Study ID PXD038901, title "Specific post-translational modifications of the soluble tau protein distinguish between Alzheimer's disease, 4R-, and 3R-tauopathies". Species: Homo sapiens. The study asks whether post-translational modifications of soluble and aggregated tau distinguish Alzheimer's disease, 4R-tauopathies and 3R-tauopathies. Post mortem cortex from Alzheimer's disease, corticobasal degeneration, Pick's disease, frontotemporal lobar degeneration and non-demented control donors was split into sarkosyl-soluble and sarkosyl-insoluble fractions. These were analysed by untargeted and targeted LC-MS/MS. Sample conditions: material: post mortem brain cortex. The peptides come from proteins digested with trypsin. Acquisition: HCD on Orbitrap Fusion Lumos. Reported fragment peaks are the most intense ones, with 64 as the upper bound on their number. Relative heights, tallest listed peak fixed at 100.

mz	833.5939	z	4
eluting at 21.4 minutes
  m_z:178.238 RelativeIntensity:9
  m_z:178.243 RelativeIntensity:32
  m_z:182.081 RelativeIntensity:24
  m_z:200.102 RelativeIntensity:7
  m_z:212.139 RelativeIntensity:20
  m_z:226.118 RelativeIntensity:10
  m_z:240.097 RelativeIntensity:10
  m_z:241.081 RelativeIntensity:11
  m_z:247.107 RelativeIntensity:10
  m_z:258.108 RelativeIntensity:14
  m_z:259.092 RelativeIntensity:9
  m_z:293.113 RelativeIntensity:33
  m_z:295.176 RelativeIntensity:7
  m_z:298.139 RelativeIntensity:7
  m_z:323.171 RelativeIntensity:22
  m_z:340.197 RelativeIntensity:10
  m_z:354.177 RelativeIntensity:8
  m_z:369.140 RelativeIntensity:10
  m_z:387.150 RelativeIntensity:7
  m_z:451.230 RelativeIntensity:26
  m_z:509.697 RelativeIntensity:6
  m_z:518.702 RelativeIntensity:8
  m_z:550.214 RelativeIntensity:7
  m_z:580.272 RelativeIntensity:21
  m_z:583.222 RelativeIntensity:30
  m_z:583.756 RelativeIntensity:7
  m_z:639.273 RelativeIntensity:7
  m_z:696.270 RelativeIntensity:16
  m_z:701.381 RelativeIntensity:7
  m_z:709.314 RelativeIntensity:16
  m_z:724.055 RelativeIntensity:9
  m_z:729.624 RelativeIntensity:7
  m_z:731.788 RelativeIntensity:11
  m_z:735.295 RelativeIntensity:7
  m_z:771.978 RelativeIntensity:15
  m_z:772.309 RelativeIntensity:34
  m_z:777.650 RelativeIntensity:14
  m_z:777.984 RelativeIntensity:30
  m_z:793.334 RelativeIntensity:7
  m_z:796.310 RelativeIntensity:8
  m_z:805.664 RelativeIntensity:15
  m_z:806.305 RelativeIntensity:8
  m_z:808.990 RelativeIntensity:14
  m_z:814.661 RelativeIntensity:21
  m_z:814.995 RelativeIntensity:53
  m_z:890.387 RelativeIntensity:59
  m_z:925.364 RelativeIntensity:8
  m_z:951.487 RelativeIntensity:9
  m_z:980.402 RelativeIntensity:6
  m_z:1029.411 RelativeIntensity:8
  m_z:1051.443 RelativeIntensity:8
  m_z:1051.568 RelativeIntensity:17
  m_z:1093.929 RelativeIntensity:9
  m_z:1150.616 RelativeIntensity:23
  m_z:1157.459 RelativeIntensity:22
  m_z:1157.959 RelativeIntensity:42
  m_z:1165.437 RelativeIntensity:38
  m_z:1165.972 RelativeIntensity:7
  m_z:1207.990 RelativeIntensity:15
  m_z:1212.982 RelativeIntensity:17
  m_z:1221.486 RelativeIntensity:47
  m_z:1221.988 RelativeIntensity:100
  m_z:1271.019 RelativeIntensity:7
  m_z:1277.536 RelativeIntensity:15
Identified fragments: {"y1 +Y": 182.08, "y6": 793.33, "y7 +P": 890.39, "b7": 806.31, "b9 2+ +TE": 518.70, "b10 +E": 1165.44, "b10 2+": 583.22, "b13 2+ +PEA": 731.79, "b14 2+ +E": 796.31, "b20 2+": 1157.46, "b20 3+": 771.98, "b21 2+ +Q": 1221.49, "b21 3+": 814.66, "y2-H2O": 293.11, "y4-H2O": 550.21, "b9-H2O 2+": 509.70, "b21-NH3 2+": 1212.98, "int PEA": 298.14, "int QPP": 323.17, "int QQP": 354.18, "int EEQ-H2O": 369.14, "int EEQ": 387.15, "int QQPP": 451.23, "int PPQQE": 580.27, "int PPQQEE": 709.31, "b20 3+ M+1": 772.31, "b21 3+ M+1": 815.00, "b20 2+ M+1": 1157.96, "b21 2+ M+1": 1221.99}
First choice: SEEHEGHTEEPEAEEQAHEQQPPQQEEY (0.90)
Molecular formula: C137H195N39O59 | Theoretical neutral mass: 3330.3457 Da | Precursor mass error: +0.2 ppm | Share of listed intensity explained: 63% | Bonds covered: 9 of 27 | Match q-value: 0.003 | Protein match: Microtubule-associated protein RP/EB family member 2 (MAPRE2, Q15555) | Residues: 300-327 | Protein's organism: Homo sapiens | Neutral mass: 3330.346 Da | Cleavage: one end was not made by the enzyme | Order taken from the database: S1-H7, T8-E9, P11-A13, E15-Q20, P23-E27